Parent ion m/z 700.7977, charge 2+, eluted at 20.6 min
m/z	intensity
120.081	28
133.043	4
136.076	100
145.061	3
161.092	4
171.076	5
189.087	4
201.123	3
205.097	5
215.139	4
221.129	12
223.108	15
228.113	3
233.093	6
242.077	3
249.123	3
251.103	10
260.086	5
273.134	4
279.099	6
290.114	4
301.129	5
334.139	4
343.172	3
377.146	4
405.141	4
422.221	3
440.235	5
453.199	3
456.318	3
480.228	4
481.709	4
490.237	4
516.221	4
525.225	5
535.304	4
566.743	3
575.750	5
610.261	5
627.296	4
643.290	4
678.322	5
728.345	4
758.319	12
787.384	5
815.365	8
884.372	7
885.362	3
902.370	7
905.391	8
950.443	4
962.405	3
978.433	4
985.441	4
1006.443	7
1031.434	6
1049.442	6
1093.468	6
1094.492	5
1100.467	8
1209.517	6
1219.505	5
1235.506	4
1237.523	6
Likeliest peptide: HYDGSYSTFGE[Dehydrated]R (outside chance, 35%); else something else (favoured, 65%)
Measured neutral mass: 1399.581 Da
Fragment matches: 120.081 [imm(F)] | 136.076 [imm(Y)] | 242.077 [int DGS-H2O] | 260.086 [int DGS] | 273.134 [a2] | 301.129 [b2] | 343.172 [y3] | 490.237 [y4] | 678.322 [y6] | 985.441 [y9] | 1100.467 [y10]

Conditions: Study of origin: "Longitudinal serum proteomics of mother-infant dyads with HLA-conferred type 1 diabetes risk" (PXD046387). Sample origin: Homo sapiens. Sample details: material: serum; clinical group: HLA-conferred type 1 diabetes risk. Proteolytic enzyme: trypsin. Instrument: Q Exactive HF (fragmentation by HCD).